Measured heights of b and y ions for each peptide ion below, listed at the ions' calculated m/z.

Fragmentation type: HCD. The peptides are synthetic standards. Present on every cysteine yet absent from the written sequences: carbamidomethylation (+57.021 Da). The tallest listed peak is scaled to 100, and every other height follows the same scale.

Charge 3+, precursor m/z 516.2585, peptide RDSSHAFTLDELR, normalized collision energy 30
175.119 → 14 = y_1+
288.203 → 22 = y_2+
292.133 → 100 = b_5++
327.651 → 78 = b_6++
401.186 → 22 = b_7++
417.246 → 13 = y_3+
446.199 → 22 = b_4+
451.709 → 8 = b_8++
532.273 → 23 = y_4+
565.765 → 10 = b_10++
583.258 → 26 = b_5+
630.286 → 5 = b_11++
645.357 → 35 = y_5+
654.295 → 15 = b_6+
746.404 → 55 = y_6+
801.364 → 2 = b_7+
893.473 → 43 = y_7+
964.510 → 20 = y_8+

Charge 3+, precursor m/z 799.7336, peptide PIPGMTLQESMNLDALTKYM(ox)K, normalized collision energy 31
147.113 → 15 = y_1+
211.144 → 52 = b_2+
294.148 → 19 = y_2+
343.681 → 4 = y_5++
400.223 → 6 = y_6++
435.741 → 9 = y_7++
457.212 → 34 = y_3+
493.255 → 7 = y_8++
549.797 → 7 = y_9++
585.307 → 18 = y_4+
597.307 → 4 = b_6+
606.818 → 6 = y_10++
672.339 → 4 = y_11++
686.354 → 38 = y_5+
710.391 → 3 = b_7+
715.855 → 4 = y_12++
780.376 → 9 = y_13++
799.438 → 100 = y_6+
838.449 → 4 = b_8+
844.405 → 19 = y_14++
870.475 → 28 = y_7+
900.947 → 5 = y_15++
951.471 → 7 = y_16++
967.492 → 6 = b_9+
985.502 → 38 = y_8+
1016.991 → 3 = y_17++
1045.502 → 5 = y_18++
1052.526 → 4 = b_19++
1054.524 → 8 = b_10+
1094.028 → 52 = y_19++
1098.586 → 11 = y_9+
1150.570 → 3 = y_20++
1185.564 → 4 = b_11+
1212.629 → 10 = y_10+
1343.670 → 7 = y_11+
1430.702 → 10 = y_12+
1559.744 → 8 = y_13+
1687.803 → 6 = y_14+

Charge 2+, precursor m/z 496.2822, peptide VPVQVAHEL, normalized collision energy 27
197.128 → 18 = b_2+
261.145 → 2 = y_2+
296.197 → 3 = b_3+
366.214 → 8 = b_7++
398.203 → 6 = y_3+
424.255 → 5 = b_4+
430.735 → 20 = b_8++
446.748 → 100 = y_8++
469.241 → 5 = y_4+
523.324 → 2 = b_5+
568.309 → 7 = y_5+
594.361 → 2 = b_6+
696.367 → 17 = y_6+
731.420 → 6 = b_7+
795.436 → 21 = y_7+
892.489 → 15 = y_8+

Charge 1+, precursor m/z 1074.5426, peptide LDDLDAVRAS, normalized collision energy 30
229.118 → 3 = b_2+
333.188 → 4 = y_3+
344.145 → 15 = b_3+
432.257 → 5 = y_4+
503.294 → 100 = y_5+
572.256 → 6 = b_5+
618.321 → 5 = y_6+
643.293 → 9 = b_6+
731.405 → 80 = y_7+
742.362 → 6 = b_7+
846.432 → 78 = y_8+
898.463 → 21 = b_8+
969.500 → 13 = b_9+

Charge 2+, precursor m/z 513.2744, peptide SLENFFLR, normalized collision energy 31
175.119 → 18 = y_1+
201.123 → 24 = b_2+
288.203 → 6 = y_2+
330.166 → 5 = b_3+
435.271 → 14 = y_3+
582.340 → 13 = y_4+
696.383 → 57 = y_5+
825.425 → 100 = y_6+

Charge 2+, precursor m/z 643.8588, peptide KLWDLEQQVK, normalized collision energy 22
147.113 → 33 = y_1+
242.186 → 55 = b_2+
246.181 → 20 = y_2+
374.240 → 10 = y_3+
428.266 → 25 = b_3+
457.243 → 3 = b_7++
502.298 → 23 = y_4+
521.272 → 15 = b_8++
523.269 → 10 = y_8++
543.293 → 52 = b_4+
570.806 → 8 = b_9++
579.811 → 15 = y_9++
631.341 → 25 = y_5+
656.377 → 13 = b_5+
744.425 → 50 = y_6+
785.419 → 15 = b_6+
859.452 → 35 = y_7+
913.478 → 7 = b_7+
1041.536 → 15 = b_8+
1045.531 → 100 = y_8+
1140.605 → 22 = b_9+
1158.615 → 60 = y_9+

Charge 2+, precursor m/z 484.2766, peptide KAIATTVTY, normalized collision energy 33
182.081 → 100 = y_1+
200.139 → 5 = b_2+
283.129 → 89 = y_2+
313.223 → 9 = b_3+
384.261 → 8 = b_4+
393.740 → 5 = b_8++
485.308 → 10 = b_5+
586.356 → 27 = b_6+
685.424 → 47 = b_7+
786.472 → 15 = b_8+

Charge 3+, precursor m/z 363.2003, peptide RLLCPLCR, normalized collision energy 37
175.119 → 60 = y_1+
270.192 → 84 = b_2+
273.147 → 7 = y_4++
335.150 → 55 = y_2+
383.277 → 100 = b_3+
448.234 → 47 = y_3+
543.307 → 22 = b_4+
545.286 → 98 = y_4+
705.317 → 3 = y_5+

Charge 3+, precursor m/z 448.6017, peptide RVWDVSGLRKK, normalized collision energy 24
147.113 → 12 = y_1+
256.177 → 2 = b_2+
279.145 → 4 = b_4++
301.211 → 6 = y_5++
344.727 → 25 = y_6++
372.195 → 4 = b_6++
394.261 → 75 = y_7++
431.309 → 4 = y_3+
535.299 → 4 = b_9++
544.393 → 4 = y_4+
544.814 → 2 = y_9++
557.283 → 100 = b_4+
599.346 → 35 = b_10++
601.414 → 21 = y_5+
656.352 → 19 = b_5+
688.446 → 33 = y_6+

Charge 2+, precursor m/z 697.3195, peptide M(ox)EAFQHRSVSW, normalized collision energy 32
205.097 → 29 = y_1+
277.085 → 78 = b_2+
292.129 → 52 = y_2+
348.122 → 88 = b_3+
386.198 → 2 = y_6++
391.198 → 1 = y_3+
458.708 → 12 = b_7++
478.230 → 3 = y_4+
495.191 → 10 = b_4+
502.224 → 33 = b_8++
523.762 → 13 = y_8++
551.759 → 25 = b_9++
559.281 → 38 = y_9++
595.275 → 23 = b_10++
623.249 → 3 = b_5+
623.802 → 12 = y_10++
634.331 → 52 = y_5+
760.308 → 4 = b_6+
771.390 → 100 = y_6+
899.448 → 71 = y_7+
916.409 → 4 = b_7+
1003.441 → 5 = b_8+
1046.517 → 64 = y_8+
1102.510 → 5 = b_9+
1117.554 → 50 = y_9+
1246.596 → 9 = y_10+

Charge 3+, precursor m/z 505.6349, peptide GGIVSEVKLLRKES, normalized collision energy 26
115.050 → 2 = b_2+
228.134 → 18 = b_3+
327.203 → 4 = b_4+
437.279 → 1 = y_7++
486.814 → 5 = y_8++
551.335 → 6 = y_9++
594.851 → 76 = y_10++
632.373 → 1 = y_5+
644.385 → 100 = y_11++
700.927 → 8 = y_12++
745.457 → 1 = y_6+

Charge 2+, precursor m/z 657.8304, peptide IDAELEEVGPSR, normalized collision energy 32
175.119 → 19 = y_1+
229.118 → 87 = b_2+
262.151 → 1 = y_2+
300.155 → 43 = b_3+
359.204 → 21 = y_3+
387.193 → 1 = y_7++
416.225 → 86 = y_4+
429.198 → 40 = b_4+
443.735 → 1 = y_8++
515.294 → 47 = y_5+
542.282 → 4 = b_5+
644.336 → 58 = y_6+
671.325 → 4 = b_6+
773.379 → 100 = y_7+
800.367 → 3 = b_7+
886.463 → 86 = y_8+
1015.505 → 30 = y_9+
1053.510 → 1 = b_10+
1086.543 → 46 = y_10+
1201.570 → 37 = y_11+

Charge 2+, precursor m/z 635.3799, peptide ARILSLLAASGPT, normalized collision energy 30
120.066 → 2 = y_1+
217.118 → 100 = y_2+
274.140 → 26 = y_3+
341.230 → 2 = b_3+
361.172 → 15 = y_4+
384.261 → 2 = b_7++
419.779 → 4 = b_8++
432.209 → 6 = y_5+
455.298 → 2 = b_9++
503.246 → 4 = y_6+
541.346 → 2 = b_5+
616.330 → 2 = y_7+
654.430 → 7 = b_6+
767.514 → 18 = b_7+
838.551 → 27 = b_8+
909.588 → 39 = b_9+
996.620 → 35 = b_10+
1053.641 → 63 = b_11+